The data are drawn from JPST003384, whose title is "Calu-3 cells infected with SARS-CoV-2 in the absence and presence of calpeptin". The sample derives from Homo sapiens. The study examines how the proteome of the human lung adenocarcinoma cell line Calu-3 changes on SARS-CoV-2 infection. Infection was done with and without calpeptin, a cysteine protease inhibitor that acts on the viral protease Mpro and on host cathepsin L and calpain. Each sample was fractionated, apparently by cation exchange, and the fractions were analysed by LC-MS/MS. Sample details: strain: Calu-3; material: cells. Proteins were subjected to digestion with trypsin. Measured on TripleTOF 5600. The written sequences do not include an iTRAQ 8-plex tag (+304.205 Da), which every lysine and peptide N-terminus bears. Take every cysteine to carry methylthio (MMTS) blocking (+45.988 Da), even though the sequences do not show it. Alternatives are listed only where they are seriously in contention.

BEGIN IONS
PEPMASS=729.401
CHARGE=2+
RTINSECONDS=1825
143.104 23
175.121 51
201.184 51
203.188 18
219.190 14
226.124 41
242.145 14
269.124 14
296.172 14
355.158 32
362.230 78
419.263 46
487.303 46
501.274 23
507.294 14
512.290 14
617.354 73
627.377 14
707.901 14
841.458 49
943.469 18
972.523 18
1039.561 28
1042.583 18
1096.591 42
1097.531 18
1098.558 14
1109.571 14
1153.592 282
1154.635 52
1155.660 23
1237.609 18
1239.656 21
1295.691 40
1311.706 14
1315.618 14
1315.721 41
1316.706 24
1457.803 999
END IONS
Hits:
1. GGPTPQEAIQR: confident
Monoisotopic mass: 1456.7941 Da; Share of listed intensity explained: 19%; Protein match: Charged multivesicular body protein 4b (CHMP4B, Q9H444); Protein positions: 18-28; Stretches of unproven order: P3-T4, P5-E7, A8-I9
Annotation: 175.121 y1; 362.230 b1; 419.263 b2; 487.303 y4; 617.354 b4; 841.458 y7; 1039.561 y9; 1096.591 y10; 1155.660 b9